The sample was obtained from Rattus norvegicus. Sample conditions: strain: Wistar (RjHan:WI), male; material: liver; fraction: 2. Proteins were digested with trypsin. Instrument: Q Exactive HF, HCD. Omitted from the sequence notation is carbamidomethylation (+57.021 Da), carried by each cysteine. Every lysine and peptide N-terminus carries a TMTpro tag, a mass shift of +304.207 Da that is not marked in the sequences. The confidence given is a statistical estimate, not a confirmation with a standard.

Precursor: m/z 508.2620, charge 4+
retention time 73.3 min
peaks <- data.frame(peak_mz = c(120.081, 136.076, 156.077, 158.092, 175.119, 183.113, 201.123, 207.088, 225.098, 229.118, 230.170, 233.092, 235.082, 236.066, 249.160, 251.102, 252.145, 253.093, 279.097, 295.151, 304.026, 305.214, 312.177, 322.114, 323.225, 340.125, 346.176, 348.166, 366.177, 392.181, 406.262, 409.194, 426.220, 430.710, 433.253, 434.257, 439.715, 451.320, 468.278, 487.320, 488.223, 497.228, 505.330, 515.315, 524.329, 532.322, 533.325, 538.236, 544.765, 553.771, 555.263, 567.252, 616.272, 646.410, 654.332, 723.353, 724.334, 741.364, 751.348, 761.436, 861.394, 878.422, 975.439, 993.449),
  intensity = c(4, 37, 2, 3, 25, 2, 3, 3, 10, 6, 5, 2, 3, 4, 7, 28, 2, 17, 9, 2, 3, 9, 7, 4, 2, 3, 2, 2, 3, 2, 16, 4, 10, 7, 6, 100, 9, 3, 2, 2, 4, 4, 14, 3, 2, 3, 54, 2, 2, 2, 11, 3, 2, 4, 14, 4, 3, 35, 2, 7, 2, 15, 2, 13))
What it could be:
1. EVLDYIDHSVENHR (prob. 0.99)
Modifications: only the fixed ones; Molecular formula: C82[13C]7H137N23[15N]2O29; Calculated monoisotopic mass: 2029.0190 Da; Mass error: -0.0 ppm; Share of listed intensity explained: 88%; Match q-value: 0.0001; Source protein: Cytochrome P450 2B3 (Cyp2b3, P13107); Protein's organism: Rattus norvegicus; Stretches of unproven order: none
Annotation:
136.08  imm Y
158.09  y1-NH3
175.12  y1
201.12  internal LD-CO
207.09  internal HS-H2O
225.10  internal HS
229.12  internal LD
251.10  internal DY-CO
253.09  internal DH
279.10  internal DY
295.15  y2-NH3
305.21  cleaved tag
312.18  y2
322.11  internal DHS-H2O
340.13  internal DHS
366.18  internal IDH
392.18  internal LDY
406.26  a1
409.19  y3-NH3
426.22  y3
430.71  y7-H2O++
434.26  b1
439.72  y7++
488.22  y8-H2O++
497.23  y8++
505.33  a2
515.32  b2-H2O
533.33  b2
538.24  y4-NH3
544.77  y9-H2O++
553.77  y9++
555.26  y4
646.41  b3
654.33  y5
723.35  y6-H2O
724.33  y6-NH3
741.36  y6
761.44  b4
861.39  y7-NH3
878.42  y7
975.44  y8-H2O
993.45  y8